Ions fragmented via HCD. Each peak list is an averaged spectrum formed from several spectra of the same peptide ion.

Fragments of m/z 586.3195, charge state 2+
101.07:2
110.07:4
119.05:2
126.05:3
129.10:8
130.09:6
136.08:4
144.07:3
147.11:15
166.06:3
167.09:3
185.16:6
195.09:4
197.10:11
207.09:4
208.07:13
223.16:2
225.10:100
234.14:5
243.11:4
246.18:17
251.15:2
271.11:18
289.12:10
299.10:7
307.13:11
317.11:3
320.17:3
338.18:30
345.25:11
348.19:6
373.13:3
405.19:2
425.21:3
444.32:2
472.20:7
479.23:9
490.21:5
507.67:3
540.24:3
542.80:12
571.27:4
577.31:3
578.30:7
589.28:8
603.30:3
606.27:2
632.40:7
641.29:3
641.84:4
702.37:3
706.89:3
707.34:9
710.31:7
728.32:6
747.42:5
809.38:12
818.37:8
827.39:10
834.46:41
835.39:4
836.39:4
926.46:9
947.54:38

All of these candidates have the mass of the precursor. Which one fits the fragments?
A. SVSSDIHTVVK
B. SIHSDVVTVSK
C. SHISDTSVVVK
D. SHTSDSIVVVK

C
The matched b and y ions number 7 for A, 9 for B, 17 for C and 10 for D.

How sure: near certain
Ion assignments: y1+ +K = 147.11, y2+ +V = 246.18, y3+ +V = 345.25, y4+ +V = 444.32, y6+ +TS = 632.40, y7+ +D = 747.42, y8+ +S = 834.46, y9+ +I = 947.54, y10++ +H = 542.80, b2+ +SH = 225.10, b3+ +I = 338.18, b4+ +S = 425.21, b5+ +D = 540.24, b6+ +T = 641.29, b7+ +S = 728.32, b8+ +V = 827.39, b9+ +V = 926.46, y1-H2O+ = 129.10, y1-NH3+ = 130.09, b2-H2O+ = 207.09, b3-H2O+ = 320.17, b7-H2O+ = 710.31, b8-H2O+ = 809.38, b8-H2O++ = 405.19, a2+ = 197.10, precursor-H2O++ = 577.31, internal HI-CO = 223.16, internal HI = 251.15, immonium H = 110.07